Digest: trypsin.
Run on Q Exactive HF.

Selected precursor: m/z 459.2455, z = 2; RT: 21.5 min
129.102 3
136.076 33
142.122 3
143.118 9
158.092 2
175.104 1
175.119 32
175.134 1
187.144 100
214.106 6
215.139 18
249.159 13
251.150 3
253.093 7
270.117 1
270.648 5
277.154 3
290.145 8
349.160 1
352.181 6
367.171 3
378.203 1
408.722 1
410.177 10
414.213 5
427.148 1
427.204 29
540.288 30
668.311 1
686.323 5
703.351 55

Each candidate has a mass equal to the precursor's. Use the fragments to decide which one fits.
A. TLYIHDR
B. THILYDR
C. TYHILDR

Option A, TLYIHDR.

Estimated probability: 99%
Peak labels: imm(Y) at 136.076 | y_1-NH3 at 158.092 | y_1 at 175.119 | a_2 at 187.144 | b_2 at 215.139 | int. LY-CO at 249.159 | int. IH at 251.150 | int. HD at 253.093 | y_4^2+ at 270.648 | int. LY at 277.154 | y_2 at 290.145 | y_5^2+ at 352.181 | b_3 at 378.203 | y_6^2+ at 408.722 | y_3-NH3 at 410.177 | int. YIH at 414.213 | y_3 at 427.204 | y_4 at 540.288 | y_5-NH3 at 686.323 | y_5 at 703.351